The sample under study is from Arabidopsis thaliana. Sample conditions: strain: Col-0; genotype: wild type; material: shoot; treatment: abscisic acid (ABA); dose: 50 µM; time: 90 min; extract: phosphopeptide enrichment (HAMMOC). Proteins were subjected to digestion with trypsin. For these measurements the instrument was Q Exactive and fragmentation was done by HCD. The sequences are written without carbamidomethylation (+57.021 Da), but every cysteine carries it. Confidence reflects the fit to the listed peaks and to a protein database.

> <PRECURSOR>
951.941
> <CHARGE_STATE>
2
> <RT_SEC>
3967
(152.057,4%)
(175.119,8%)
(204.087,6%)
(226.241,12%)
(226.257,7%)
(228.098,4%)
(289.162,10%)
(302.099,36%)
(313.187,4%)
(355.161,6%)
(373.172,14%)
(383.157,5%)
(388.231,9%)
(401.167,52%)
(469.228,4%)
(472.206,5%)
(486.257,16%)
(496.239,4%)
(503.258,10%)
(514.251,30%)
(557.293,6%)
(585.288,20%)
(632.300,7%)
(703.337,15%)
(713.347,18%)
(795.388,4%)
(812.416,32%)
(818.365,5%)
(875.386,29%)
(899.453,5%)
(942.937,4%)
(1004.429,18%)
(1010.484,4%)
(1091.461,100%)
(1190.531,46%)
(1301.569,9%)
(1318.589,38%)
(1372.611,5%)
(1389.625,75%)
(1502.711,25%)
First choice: N(+0.98)GEVIAQVSEGDAEDVNR
Conf.: high
Mods: deamidation on N1 | Molecular formula: C76H123N23O34 | Theoretical neutral mass: 1901.8603 Da | Matched intensity: 93% | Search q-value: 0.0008 | Order not shown by the fragments: N1-E3
Labelled peaks: y(10) = 1091.461, y(13) = 1389.625, b(4) = 401.167, y(11) = 1190.531, y(12) = 1318.589, b(3) = 302.099, b(8) = 812.416, b(5) = 514.251, y(8) = 875.386, y(14) = 1502.711, b(6) = 585.288, b(7) = 713.347, y(9) = 1004.429, a(5) = 486.257, y(6) = 703.337, a(4) = 373.172, y(2) = 289.162, y(4) = 503.258, y(12)-17 = 1301.569, y(3) = 388.231, y(1) = 175.119, y(5) = 632.300, a(6) = 557.293, b(9) = 899.453, b(4)-18 = 383.157, y(7) = 818.365, y(13)-17 = 1372.611, p-18^2 = 942.937, b(8)-17 = 795.388, b(10)-18 = 1010.484, b(5)-18 = 496.239, internal IAQ = 313.187